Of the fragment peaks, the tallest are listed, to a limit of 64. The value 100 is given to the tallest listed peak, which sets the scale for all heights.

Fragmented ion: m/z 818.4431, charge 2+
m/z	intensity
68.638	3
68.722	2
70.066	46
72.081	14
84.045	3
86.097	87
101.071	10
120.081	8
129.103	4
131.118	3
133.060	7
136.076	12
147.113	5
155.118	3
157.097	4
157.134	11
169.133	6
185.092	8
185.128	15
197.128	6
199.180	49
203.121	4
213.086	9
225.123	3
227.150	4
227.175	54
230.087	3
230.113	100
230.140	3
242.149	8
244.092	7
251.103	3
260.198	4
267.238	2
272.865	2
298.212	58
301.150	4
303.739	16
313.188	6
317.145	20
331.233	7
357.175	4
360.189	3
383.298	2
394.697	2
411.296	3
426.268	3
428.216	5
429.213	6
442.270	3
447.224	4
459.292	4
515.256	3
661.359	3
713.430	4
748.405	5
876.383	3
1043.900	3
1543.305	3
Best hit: IIALQDYASAMQALK (firm)
Modified residues: none
Elemental formula: C73H122N18O22S
Precursor mass error: +0.9 ppm
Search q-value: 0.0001
From protein: Amino acid ABC transporter periplasmic protein (glnH, A0A3F3H9I2)
Location: 188-202
Precursor neutral mass: 1634.872 Da
Peaks accounted for:
imm(Q-17) 84.045
imm(L/I) 86.097
imm(Q) 101.071
y1-18 129.103
imm(Y) 136.076
y1 147.113
int IA-28 157.134
int IA 185.128
a2 199.180
b2 227.175
int ASA 230.113
int LQ 242.149
int QD 244.092
y2 260.198
b3 298.212
int ALQ 313.188
y3 331.233
int LQD 357.175
b4 411.296
int IALQ 426.268
int ALQD 428.216
y4-17 442.270
y4 459.292
y6 661.359
y7 748.405

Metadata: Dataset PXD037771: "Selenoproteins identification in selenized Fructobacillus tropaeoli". Origin (species): Fructobacillus tropaeoli. Cell-free extract separated by SEC (Superdex 200) with ICP-MS detection of Se; main peak collected, reduced (DTT), alkylated (iodoacetamide), trypsin digested on filter; nanoLC C18 90 min gradient, Q Exactive HF MS/MS. Recorded for this sample: strain: CRL 2034; material: cell-free extract; medium: MRSf; time: 24 h growth; extract: size-exclusion chromatography selenium peak fraction, trypsin digest. Digest: trypsin. MS/MS on Q Exactive HF, fragmentation by HCD.